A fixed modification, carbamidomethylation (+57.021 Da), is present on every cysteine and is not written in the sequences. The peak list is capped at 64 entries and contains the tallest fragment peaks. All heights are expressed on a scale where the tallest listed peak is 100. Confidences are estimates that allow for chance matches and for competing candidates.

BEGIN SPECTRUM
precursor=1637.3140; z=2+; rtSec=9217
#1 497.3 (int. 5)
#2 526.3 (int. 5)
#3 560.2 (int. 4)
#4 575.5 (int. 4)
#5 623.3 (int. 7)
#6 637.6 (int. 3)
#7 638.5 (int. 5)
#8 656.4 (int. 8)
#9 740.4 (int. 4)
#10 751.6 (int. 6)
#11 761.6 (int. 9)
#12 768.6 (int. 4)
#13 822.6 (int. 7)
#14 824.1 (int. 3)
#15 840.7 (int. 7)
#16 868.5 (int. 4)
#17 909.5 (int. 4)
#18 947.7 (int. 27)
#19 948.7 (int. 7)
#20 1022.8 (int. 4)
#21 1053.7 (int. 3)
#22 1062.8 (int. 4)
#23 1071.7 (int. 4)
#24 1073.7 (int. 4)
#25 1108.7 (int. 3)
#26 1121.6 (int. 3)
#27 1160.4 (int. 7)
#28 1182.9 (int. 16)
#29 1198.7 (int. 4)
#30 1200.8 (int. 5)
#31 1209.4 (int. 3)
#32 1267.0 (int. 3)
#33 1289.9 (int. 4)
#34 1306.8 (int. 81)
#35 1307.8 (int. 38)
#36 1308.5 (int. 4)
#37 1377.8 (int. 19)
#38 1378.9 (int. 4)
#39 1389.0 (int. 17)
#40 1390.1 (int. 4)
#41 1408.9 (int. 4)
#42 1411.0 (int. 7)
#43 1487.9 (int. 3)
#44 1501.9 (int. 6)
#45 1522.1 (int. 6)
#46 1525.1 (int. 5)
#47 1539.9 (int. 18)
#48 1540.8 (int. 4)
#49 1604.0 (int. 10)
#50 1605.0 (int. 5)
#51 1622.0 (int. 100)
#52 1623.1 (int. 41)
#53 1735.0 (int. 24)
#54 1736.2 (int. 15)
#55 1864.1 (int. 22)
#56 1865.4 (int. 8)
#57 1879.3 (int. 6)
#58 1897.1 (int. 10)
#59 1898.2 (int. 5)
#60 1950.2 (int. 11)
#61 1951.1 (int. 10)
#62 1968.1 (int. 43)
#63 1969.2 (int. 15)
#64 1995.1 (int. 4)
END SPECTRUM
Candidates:
1) EADQVLIASGSEPIELPFAPFDGEWILDSK (0.50)
2) EADQVLIASGSEPIELPFAPFDGEWIIDSK (0.50)
These differ only by I and L, which have the same mass.
Observed mass: 3272.613 Da
Fragment ions, taking the likeliest candidate: 526.3 b5-NH3, 575.5 y5, 638.5 b6-H2O, 656.4 b6, 751.6 b7-H2O, 761.6 y6, 822.6 b8-H2O, 840.7 b8, 909.5 b9-H2O, 947.7 y8, 948.7 y8 isotope, 1053.7 b11-H2O, 1062.8 y9, 1071.7 b11, 1182.9 b12-H2O, 1200.8 b12, 1306.8 y11, 1307.8 y11 isotope, 1377.8 y12, 1378.9 y12 isotope, 1411.0 b14, 1525.1 y13, 1539.9 b15, 1540.8 b15 isotope, 1604.0 y14-H2O, 1605.0 y14-H2O isotope, 1622.0 y14, 1623.1 y14 isotope, 1735.0 y15, 1736.2 y15 isotope, 1864.1 y16, 1879.3 b18-H2O, 1897.1 b18, 1898.2 b18 isotope, 1950.2 b19-H2O, 1968.1 b19, 1969.2 b19 isotope

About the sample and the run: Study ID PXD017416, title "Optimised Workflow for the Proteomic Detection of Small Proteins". Sample from Bacillus subtilis subsp. subtilis str. 168. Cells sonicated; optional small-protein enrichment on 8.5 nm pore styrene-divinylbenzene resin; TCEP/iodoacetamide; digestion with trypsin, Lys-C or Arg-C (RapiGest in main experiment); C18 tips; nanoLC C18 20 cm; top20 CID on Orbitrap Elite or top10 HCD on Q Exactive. The sample: strain: 168 trp+; material: cells; extract: trypsin digest; method: LTQ Orbitrap Elite, CID. Digestion enzyme: trypsin. The technique used to fragment the peptides was CID. The fragment scans are low resolution (about ±0.5 m/z).